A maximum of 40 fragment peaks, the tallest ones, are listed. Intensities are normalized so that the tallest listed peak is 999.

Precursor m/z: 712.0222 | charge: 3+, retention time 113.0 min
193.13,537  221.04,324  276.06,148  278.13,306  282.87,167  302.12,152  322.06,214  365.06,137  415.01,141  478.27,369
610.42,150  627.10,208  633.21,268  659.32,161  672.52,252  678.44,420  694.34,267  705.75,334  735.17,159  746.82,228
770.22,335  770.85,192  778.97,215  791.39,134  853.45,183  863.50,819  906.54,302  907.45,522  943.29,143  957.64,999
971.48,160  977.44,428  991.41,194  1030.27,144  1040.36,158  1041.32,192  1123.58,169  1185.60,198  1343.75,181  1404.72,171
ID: unknown

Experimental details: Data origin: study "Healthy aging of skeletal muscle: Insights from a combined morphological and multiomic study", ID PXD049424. Organism: Homo sapiens. The sample: material: skeletal muscle biopsy; clinical group: healthy (no neuromuscular disorder); extract: whole tissue protein lysate, tryptic digest. The digest was prepared with trypsin. Instrument: Orbitrap Fusion Lumos; fragmentation: HCD. Fragment m/z values are accurate only to about 0.5.